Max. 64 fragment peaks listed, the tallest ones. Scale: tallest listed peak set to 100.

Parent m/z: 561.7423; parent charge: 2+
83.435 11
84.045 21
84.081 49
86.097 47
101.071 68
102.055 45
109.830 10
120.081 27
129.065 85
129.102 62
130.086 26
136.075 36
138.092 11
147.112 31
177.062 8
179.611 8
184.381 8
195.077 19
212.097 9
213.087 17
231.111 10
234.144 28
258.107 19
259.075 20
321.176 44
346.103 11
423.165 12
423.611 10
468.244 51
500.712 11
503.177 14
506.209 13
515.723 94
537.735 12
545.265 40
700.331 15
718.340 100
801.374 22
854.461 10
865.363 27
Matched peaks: 84.05 imm E-H2O; 84.08 imm K-NH3; 101.07 a(2); 102.06 imm E; 120.08 imm F; 129.07 b(2); 129.10 y(1)-H2O; 130.09 y(1)-NH3; 136.08 imm Y; 147.11 y(1); 234.14 y(2); 258.11 b(3); 321.18 y(3); 468.24 y(4); 700.33 y(6)-H2O; 718.34 y(6); 801.37 y(7)-CH4SO
Suggested sequence: GAEM(ox)SYFSSK
How sure: 0.99
Alternatives: none in contention
Mods: oxidation on M4 | Elemental formula: C48H71N11O18S | Mass error: +0.1 ppm | Backbone bonds with an ion: 7 of 9 | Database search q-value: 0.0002 | Protein match: Dipeptidyl-peptidase (SAMN05444388_103407, A0A1M5LBB3) | Protein positions: 487-496 | Measured neutral mass: 1121.470 Da

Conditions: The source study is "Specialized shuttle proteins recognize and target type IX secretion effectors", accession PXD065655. organism=Flavobacterium johnsoniae. Experimental condition: strain: CJ1827 (streptomycin-resistant derivative of ATCC 17061); material: cell lysate; medium: Casitone Yeast Extract (CYE); extract: anti-GFP co-immunoprecipitation after DSSO cross-linking. Digestion was done with trypsin. Spectra from Q Exactive Plus. Where isotope peaks gave a fragment's charge, it was converted to its singly charged m/z.